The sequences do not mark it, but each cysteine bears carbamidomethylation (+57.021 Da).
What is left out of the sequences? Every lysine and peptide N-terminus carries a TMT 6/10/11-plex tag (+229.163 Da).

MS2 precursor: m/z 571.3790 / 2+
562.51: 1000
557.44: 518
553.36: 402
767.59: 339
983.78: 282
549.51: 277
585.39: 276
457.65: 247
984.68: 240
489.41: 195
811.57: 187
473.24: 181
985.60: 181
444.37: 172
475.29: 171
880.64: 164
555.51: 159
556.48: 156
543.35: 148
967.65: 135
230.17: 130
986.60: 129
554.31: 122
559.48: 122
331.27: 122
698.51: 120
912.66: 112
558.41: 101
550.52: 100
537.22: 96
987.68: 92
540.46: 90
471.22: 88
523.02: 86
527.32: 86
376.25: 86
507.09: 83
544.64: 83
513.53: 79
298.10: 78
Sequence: TLLPLISR (prob. 0.99)
PTMs: only the fixed ones; Mass error: +0.1 ppm; Bond coverage: 6 of 7; Observed mass: 1140.743 Da
Ion assignments: 562.51 precursor-H2O^2, 557.44 b3, 767.59 b5, 585.39 y5, 811.57 y7, 444.37 b2, 880.64 b6, 967.65 b7, 331.27 b1, 698.51 y6, 558.41 b3 13C

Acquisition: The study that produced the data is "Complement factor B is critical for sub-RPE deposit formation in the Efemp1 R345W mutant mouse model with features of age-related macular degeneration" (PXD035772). The sample comes from Mus musculus. The study tests whether alternative complement pathway factor B (Cfb) is needed for sub-RPE deposit formation in Efemp1 R345W knock-in mice, a model with features of age-related macular degeneration. Eye proteomes from aged mice of different genotypes were compared by TMT11 multiplexed quantitative proteomics. All runs are fractions of one pooled labelled sample. For digestion, trypsin was used. Recorded with CID fragmentation (instrument: Orbitrap Fusion Lumos). Fragment masses are of low resolution, good to about 0.5 m/z.